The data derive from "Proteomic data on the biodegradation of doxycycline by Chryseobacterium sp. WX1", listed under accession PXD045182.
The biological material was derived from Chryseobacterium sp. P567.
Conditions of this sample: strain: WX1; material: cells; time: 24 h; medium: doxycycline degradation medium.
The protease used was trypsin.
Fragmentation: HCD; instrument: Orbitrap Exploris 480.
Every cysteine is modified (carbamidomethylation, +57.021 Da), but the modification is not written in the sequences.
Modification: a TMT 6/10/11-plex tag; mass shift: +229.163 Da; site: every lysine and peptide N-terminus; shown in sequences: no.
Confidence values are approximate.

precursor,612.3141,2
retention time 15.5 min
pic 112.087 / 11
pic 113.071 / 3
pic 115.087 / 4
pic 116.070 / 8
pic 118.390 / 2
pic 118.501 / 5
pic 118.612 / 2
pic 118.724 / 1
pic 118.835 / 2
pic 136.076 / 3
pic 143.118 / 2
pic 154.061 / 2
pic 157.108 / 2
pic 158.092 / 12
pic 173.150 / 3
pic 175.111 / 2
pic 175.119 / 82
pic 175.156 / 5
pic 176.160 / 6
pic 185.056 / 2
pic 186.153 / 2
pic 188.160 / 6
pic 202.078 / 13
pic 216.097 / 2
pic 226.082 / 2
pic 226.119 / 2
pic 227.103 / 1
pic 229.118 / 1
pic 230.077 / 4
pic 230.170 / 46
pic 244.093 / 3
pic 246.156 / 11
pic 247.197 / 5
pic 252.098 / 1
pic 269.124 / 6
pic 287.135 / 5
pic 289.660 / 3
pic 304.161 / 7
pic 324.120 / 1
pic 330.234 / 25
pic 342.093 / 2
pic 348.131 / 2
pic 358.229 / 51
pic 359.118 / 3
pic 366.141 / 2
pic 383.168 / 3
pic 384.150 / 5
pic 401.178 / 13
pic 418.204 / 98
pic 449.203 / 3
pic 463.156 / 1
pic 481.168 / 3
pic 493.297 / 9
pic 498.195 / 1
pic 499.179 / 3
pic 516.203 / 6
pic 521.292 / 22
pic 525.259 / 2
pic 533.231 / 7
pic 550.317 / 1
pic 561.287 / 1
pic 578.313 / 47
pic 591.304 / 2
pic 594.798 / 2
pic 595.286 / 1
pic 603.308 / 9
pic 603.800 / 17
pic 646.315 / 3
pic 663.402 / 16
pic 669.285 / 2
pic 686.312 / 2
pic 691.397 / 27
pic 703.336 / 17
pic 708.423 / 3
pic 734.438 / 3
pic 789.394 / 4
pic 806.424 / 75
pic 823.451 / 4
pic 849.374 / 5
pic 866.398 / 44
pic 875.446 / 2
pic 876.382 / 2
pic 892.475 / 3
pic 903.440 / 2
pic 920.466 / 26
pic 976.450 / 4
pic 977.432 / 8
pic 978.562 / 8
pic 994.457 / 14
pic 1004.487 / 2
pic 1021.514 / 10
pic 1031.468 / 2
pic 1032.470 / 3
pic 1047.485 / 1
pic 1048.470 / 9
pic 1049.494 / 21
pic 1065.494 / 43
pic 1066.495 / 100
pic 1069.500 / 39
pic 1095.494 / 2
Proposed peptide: QYGIDNER
P(correct): 0.99
Runners-up: none in contention
PTMs: only the fixed ones; Chemical formula: C49[13C]4H83N14[15N]O18; Calculated monoisotopic mass: 1222.6145 Da; Error: -0.7 ppm; Matched intensity: 64%; Measured neutral mass: 1222.614 Da; Residues the ladder does not order: none
Marked peaks: 418.20 = y3, 175.12 = y1, 806.42 = b5, 358.23 = b1, 578.31 = b3, 230.17 = intact tag, 866.40 = y7, 691.40 = b4, 920.47 = b6, 330.23 = a1, 521.29 = b2, 703.34 = y6, 603.80 = precursor-NH3++, 663.40 = a4, 401.18 = y3-NH3, 158.09 = y1-NH3, 112.09 = Imm-R-NH3, 493.30 = a2, 603.31 = precursor-H2O++, 533.23 = y4, 304.16 = y2, 516.20 = y4-NH3, 287.14 = y2-NH3, 849.37 = y7-NH3, 230.08 = int(DN), 789.39 = b5-NH3, 449.20 = int(YGID), 244.09 = int(NE), 359.12 = int(DNE), 646.32 = y5, 136.08 = Imm-Y, 892.48 = a6, 686.31 = y6-NH3, 903.44 = b6-NH3, 216.10 = int(NE-CO), 226.08 = int(NE-H2O), 157.11 = y1-H2O, 550.32 = a3, 229.12 = int(ID), 561.29 = b3-NH3